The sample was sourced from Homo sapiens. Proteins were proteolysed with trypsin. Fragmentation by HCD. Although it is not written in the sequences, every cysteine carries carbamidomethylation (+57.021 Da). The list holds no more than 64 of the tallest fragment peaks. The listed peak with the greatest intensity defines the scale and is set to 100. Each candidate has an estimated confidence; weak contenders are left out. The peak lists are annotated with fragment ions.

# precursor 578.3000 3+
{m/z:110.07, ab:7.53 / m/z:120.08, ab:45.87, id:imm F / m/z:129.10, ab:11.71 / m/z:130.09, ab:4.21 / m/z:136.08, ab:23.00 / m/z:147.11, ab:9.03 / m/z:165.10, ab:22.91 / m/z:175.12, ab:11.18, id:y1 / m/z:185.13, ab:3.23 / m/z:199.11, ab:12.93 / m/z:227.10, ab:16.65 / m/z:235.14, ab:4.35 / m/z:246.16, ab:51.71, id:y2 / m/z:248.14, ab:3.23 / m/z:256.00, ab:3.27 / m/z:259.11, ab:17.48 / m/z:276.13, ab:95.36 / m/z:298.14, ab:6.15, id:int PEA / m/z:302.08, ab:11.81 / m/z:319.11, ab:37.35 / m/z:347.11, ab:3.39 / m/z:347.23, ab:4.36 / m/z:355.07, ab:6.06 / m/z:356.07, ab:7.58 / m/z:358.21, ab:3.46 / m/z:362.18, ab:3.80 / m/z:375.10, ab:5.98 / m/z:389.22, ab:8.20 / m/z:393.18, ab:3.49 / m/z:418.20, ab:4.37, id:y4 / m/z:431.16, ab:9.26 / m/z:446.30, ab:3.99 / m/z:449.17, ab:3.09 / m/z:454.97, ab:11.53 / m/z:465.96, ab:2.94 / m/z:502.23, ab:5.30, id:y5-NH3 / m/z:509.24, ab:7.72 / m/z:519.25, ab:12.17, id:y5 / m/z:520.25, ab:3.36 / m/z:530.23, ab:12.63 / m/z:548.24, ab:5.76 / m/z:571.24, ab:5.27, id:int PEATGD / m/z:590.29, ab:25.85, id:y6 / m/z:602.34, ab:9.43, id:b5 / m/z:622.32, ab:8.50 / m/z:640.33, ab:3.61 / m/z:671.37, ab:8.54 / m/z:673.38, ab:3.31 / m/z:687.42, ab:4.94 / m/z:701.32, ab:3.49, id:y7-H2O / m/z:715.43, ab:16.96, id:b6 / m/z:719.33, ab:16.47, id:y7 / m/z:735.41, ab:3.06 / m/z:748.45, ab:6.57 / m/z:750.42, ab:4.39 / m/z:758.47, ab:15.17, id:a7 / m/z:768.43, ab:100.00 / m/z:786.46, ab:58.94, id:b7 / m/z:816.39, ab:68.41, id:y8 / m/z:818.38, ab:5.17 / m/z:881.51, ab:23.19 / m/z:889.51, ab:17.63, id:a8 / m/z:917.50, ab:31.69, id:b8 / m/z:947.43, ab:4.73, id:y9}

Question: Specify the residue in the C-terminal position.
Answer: Arginine (R).

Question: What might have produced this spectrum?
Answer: VRQFALAMPEATGDAR [99%]